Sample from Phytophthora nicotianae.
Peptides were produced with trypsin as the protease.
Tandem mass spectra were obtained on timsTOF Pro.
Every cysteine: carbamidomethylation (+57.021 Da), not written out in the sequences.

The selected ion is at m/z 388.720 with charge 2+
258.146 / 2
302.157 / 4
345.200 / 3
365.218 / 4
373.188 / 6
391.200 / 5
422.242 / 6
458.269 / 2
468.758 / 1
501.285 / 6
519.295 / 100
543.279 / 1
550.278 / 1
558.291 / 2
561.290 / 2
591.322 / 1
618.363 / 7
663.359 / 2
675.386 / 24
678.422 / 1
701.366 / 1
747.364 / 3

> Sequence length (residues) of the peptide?
Length: 8 residues.

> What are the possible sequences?
TGVPGFAK - 99%

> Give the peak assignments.
b3 = 258.146 | y3 = 365.218 | internal PGFA = 373.188 | y4 = 422.242 | y5 = 519.295 | y6 = 618.363 | y7 = 675.386

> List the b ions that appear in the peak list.
b3.

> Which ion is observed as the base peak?
That peak, m/z 519.295, is y5: the last 5 residues (PGFAK), charge 1+.

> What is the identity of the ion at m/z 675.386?
The annotation at m/z 675.386 is y7, which stands for the last 7 residues (GVPGFAK), charge 1+.